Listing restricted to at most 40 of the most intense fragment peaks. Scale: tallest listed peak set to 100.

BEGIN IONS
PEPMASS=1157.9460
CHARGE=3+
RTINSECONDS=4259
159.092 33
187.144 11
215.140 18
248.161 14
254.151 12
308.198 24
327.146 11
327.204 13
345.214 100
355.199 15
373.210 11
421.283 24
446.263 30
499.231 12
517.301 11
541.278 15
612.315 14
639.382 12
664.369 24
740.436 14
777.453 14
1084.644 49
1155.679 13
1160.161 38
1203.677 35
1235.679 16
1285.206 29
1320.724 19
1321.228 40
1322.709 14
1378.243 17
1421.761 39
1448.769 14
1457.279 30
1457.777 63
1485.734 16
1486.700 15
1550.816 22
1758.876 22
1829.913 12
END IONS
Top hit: LTGTWASDAYSPQGLRPVVSTEAPPIIFATPTK
Confidence: 0.99
PTMs: none
Monoisotopic mass: 3470.8086 Da
Error: +2.2 ppm
Explained intensity: 82%
Cleavages seen: 17 of 32
Taxon: Zalophus californianus
Precursor neutral mass: 3470.816 Da
Order not shown by the fragments: L1-T2, G3-T4, P12-E22, P24-I26, T32-K33
Assigned peaks:
159.092 → immonium W
187.144 → a2
215.140 → b2
248.161 → y2
254.151 → b3-H2O
308.198 → internal PPI
327.204 → y3-H2O
345.214 → y3
355.199 → b4-H2O
373.210 → b4
421.283 → internal PPII
446.263 → y4
517.301 → y5
541.278 → b5-H2O
612.315 → b6-H2O
664.369 → y6
777.453 → y7
1084.644 → y10
1155.679 → y11
1160.161 → y22++
1203.677 → y23++
1285.206 → y24++
1320.724 → y25++
1321.228 → y25++ isotope
1378.243 → y26++
1421.761 → y27++
1448.769 → y28-NH3++
1457.279 → y28++
1457.777 → y28++ isotope

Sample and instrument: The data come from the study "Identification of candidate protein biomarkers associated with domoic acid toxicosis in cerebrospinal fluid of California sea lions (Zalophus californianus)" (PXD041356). Sample organism: Zalophus californianus. Sample conditions: material: cerebrospinal fluid; setting: stranded animals in rehabilitation, collected post-mortem. Protease for the digest: trypsin. Instrument: Orbitrap Fusion Lumos.